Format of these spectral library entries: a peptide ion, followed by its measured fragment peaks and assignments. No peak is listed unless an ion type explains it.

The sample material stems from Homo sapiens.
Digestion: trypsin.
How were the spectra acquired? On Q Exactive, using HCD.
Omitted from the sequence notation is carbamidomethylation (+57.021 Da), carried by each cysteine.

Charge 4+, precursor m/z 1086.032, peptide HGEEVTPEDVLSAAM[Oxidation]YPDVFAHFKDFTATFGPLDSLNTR
<peaks>
110.072; 1985 immonium H
136.076; 1374 immonium Y
342.131; 4059 int PED
377.151; 1256 int SAAM[Oxidation]
453.174; 941 b4
458.252; 1502 y8^2
497.712; 2200 b9^2
547.247; 4186 b10^2
552.243; 2805 b5
590.330; 4031 y5
603.787; 2219 b11^2
635.282; 2282 b6-H2O
638.299; 2988 b12-H2O^2
647.307; 1912 b12^2
653.293; 10000 b6
673.819; 4612 b13-H2O^2
705.357; 1917 y6
718.340; 2026 b14^2
879.394; 1011 b8
915.493; 5499 y8
972.516; 8881 y9
994.416; 8373 b9
1034.016; 818 y18^2
1093.486; 8271 b10
1119.585; 3779 y10
1143.066; 942 y20^2
1192.609; 1384 y21^2
1206.567; 3986 b11
1220.625; 2559 y11
1275.593; 1106 b12-H2O
1289.659; 880 y23-H2O^2
1290.137; 853 y23-NH3^2
1291.665; 1704 y12
1293.611; 1480 b12
1298.655; 9695 y23^2
1346.644; 740 b13-H2O
1364.645; 1289 b13
1380.187; 3255 y24^2
1392.735; 963 y13
1421.710; 1064 y25-CH4SO^2
1435.686; 1430 b14
1453.703; 2114 y25^2
1489.216; 2033 y26^2
1524.724; 1058 y27^2
1536.253; 743 y28-CH4SO^2
1536.748; 1533 y28-CH4SO^2 isotope
1539.790; 1391 y14
1568.248; 1606 y28^2
1568.752; 3732 y28^2 isotope
1582.716; 947 b15
1624.781; 907 y29^2
1654.789; 911 y15
</peaks>
Confidence: good

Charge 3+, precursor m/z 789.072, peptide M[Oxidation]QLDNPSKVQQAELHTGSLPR
<peaks>
110.072; 4613 immonium H
175.121; 2526 y1
212.106; 2971 b2-CH4SO
272.175; 2910 y2
276.103; 5029 b2
384.216; 2632 y7^2
389.187; 1954 b3
529.315; 5379 y5
630.363; 7172 y6
659.843; 2512 y12-H2O^2
767.418; 6483 y7
783.404; 3610 parent-NH3^3
874.483; 10000 y16^2
880.505; 5338 y8
989.010; 4377 y18^2
1009.546; 3073 y9
1045.551; 5269 y19^2
1208.638; 2665 y11
1435.753; 2363 y13
</peaks>
Confidence: firm

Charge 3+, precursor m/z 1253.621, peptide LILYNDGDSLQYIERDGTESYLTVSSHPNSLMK
<peaks>
110.073; 837 immonium H
129.104; 774 y1-H2O
136.077; 1409 immonium Y
147.113; 936 y1
199.182; 8701 a2
227.177; 10000 b2
249.162; 1724 int LY-CO
277.158; 1161 int LY
340.262; 4409 b3
391.201; 672 int LYN
689.370; 6484 y6
826.423; 1536 y7
913.457; 906 y8
925.966; 630 y17^2
1000.489; 3701 y9
1061.518; 771 y19^2
1099.570; 1505 y10
1126.034; 1290 y20^2
1178.230; 1103 y31^3
1182.596; 1166 y21^2
1200.602; 3105 y11
1264.114; 1613 y22^2
1313.691; 1262 y12
1319.648; 1069 y23-NH3^2
1428.204; 1981 y25^2
1505.723; 823 y27-NH3^2
1514.228; 1802 y27^2
1514.728; 4546 y27^2 isotope
1571.735; 1593 y28^2
1628.759; 2756 y29^2
1701.802; 989 y30-NH3^2
1710.287; 1598 y30^2
1710.797; 3662 y30^2 isotope
1766.821; 797 y31^2
1850.912; 1499 y17
</peaks>
Confidence: firm

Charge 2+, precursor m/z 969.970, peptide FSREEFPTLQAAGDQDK
<peaks>
129.103; 5197 y1-H2O
147.114; 3097 y1
262.141; 4491 y2
373.173; 3322 y3-NH3
390.198; 3934 y3
562.248; 8080 y5
633.290; 4440 y6
649.298; 6699 b5
704.324; 7947 y7
796.369; 10000 b6
815.344; 2795 y8-NH3
960.958; 3571 parent-H2O^2
961.464; 6420 parent-NH3^2
1107.545; 2788 b9
1108.548; 3180 b9 isotope
1143.559; 8340 y11
1235.607; 5194 b10
1278.650; 3231 a11
1306.642; 3801 b11
1377.663; 5539 b12
1549.720; 6445 b14
</peaks>
Confidence: firm